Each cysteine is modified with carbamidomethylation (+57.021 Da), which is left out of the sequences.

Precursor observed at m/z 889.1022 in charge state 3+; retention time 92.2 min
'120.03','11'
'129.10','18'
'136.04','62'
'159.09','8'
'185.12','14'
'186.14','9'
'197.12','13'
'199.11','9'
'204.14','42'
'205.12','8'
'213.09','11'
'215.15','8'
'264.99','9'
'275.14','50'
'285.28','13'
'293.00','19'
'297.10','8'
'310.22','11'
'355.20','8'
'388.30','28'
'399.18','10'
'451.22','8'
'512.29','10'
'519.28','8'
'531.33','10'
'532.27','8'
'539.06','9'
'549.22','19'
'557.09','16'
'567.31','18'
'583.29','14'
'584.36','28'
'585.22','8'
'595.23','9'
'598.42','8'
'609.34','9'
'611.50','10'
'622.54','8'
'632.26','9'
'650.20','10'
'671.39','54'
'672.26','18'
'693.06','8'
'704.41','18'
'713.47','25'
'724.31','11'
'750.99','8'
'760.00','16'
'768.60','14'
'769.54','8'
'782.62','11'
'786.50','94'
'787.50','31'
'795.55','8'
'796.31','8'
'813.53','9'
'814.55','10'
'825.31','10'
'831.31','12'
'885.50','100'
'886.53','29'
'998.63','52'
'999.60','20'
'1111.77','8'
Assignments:
y(2) +GK	204.14
y(3) +A	275.14
y(4) +L	388.30
y(6) +PV	584.36
y(7) +S	671.39
y(8) +D	786.50
y(9) +V	885.50
y(10) +L	998.63
y(11) +I	1111.77
b(2) +AS	159.09
b(6)	567.31
b(8) +TY	831.31
b(12)^2+	632.26
b(13)^2+ +Y	713.47
y(1)-H2O	129.10
b(6)-H2O	549.22
b(7)-H2O	650.20
b(13)-H2O^2+	704.41
b(15)-H2O^2+	825.31
Y immonium	136.04
y(6) 13C	585.22
y(7) 13C	672.26
y(8) 13C	787.50
y(9) 13C	886.53
Top candidate: ASGSTYTYDTTNYEILVDSPVLAGK
Match confidence: 0.99
Calculated monoisotopic mass: 2664.2807 Da; Explained intensity: 64%; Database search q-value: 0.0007; Protein match: Peptidase M61 (N4G62_17410, A0ABU5LV56); Location: 203-227

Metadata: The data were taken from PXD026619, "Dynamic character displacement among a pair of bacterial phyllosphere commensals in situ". The study's record names Rhizobium sp. Leaf68 and Sphingomonas sp. Leaf257. Protein cleavage by trypsin. How were the spectra acquired? On Orbitrap Fusion, using HCD. Low-resolution MS/MS; allow 0.5 m/z on fragment masses.